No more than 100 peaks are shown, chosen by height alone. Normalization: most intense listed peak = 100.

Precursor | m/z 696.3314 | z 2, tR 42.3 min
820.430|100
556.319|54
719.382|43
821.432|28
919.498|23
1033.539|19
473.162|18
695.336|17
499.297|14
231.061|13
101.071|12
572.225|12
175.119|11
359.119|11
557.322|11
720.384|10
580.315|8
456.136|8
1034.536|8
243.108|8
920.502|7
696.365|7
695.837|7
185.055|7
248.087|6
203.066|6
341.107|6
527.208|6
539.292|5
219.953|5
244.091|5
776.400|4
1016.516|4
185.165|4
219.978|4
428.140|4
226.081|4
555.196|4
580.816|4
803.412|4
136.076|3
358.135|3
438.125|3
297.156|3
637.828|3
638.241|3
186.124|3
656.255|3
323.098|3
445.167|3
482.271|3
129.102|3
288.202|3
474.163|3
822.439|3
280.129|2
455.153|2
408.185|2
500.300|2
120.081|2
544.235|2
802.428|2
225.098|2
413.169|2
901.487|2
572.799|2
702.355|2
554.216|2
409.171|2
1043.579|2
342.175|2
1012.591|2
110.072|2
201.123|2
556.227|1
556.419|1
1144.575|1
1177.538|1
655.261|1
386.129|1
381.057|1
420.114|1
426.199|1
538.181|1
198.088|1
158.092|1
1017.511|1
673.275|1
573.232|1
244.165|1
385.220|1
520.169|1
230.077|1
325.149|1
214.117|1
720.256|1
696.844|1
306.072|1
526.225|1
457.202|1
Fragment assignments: imm. Q 101.071, imm. Y 136.076, y(1)-17 158.092, y(1) 175.119, NV-28 internal 186.124, VT internal 201.123, a(2) 203.066, NV internal 214.117, b(2) 231.061, QN internal 243.108, DQ internal 244.091, y(2) 288.202, b(3)-18 341.107, QNV internal 342.175, DQN internal 358.135, b(3) 359.119, y(3)-17 385.220, a(4) 445.167, b(4)-18 455.153, b(4)-17 456.136, DQNV internal 457.202, b(4) 473.162, b(4) isotope 474.163, y(4)-17 482.271, y(4) 499.297, y(4) isotope 500.300, y(5)-17 539.292, a(5) 544.235, b(5)-18 554.216, y(5) 556.319, y(5) isotope 557.322, b(5) 572.225, b(5) isotope 573.232, b(6)-18 655.261, b(6)-17 656.255, b(6) 673.275, y(6)-17 702.355, y(6) 719.382, y(6) isotope 720.384, y(7) 820.430, y(7) isotope 821.432, y(7) 2nd isotope 822.439, y(8)-18 901.487, y(8) 919.498, y(8) isotope 920.502, y(9)-17 1016.516, y(9)-17 isotope 1017.511, y(9) 1033.539, y(9) isotope 1034.536, y(10)-17 1144.575
First choice: DDQNVTYGPNIR (99%)
PTMs: none | Explained intensity: 76% | Protein's organism: Drosophila melanogaster | Residues the ladder does not order: P9-N10

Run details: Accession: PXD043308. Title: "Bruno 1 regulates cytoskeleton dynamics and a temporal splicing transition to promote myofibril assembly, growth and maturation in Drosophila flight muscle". The sample was sourced from Drosophila melanogaster. Experimental condition: material: flight muscle. The peptides result from digestion with trypsin. Spectra were recorded on Q Exactive HF using HCD fragmentation.